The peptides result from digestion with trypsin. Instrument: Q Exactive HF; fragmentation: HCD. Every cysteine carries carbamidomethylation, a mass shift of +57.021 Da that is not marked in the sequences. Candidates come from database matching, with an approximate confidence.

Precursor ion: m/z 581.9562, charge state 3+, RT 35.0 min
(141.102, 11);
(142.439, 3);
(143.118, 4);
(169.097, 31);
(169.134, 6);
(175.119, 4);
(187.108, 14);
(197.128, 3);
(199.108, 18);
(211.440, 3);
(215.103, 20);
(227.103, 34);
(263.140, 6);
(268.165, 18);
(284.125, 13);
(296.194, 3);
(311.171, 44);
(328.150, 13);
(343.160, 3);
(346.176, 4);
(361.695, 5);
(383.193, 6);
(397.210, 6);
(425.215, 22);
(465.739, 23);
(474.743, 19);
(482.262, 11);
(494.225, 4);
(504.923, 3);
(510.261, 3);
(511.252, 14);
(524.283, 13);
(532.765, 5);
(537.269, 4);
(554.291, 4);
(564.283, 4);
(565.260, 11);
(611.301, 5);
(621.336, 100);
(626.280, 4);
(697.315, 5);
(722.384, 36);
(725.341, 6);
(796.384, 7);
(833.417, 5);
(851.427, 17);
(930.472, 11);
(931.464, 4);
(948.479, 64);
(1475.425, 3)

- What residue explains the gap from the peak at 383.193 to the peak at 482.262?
  The distance between the peaks is 99.069, which fits the residue mass of valine (V), 99.068.

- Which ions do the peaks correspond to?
  y1: 175.119
y3: 425.215
y4: 524.283
y5: 621.336
y5^2: 311.171
y6: 722.384
y6^2: 361.695
y7: 851.427
y8: 948.479
y8^2: 474.743
y9^2: 510.261
b2: 215.103
b4: 383.193
b5: 482.262
b6: 611.301
b7: 725.341
b8: 796.384
y7-H2O: 833.417
y8-H2O: 930.472
y8-H2O^2: 465.739
a2: 187.108
internal-PA-CO: 141.102
internal-PA: 169.097
internal-PV-CO: 169.134
internal-PV: 197.128
internal-TP: 199.108
internal-PE: 227.103
internal-VY: 263.140
internal-PAV: 268.165
internal-DPA: 284.125
internal-PET: 328.150
internal-VEN: 343.160
internal-PAVE: 397.210
internal-PAVEN: 511.252

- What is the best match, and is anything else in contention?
  VDPAVENAPETPVYSR (prob. 99%)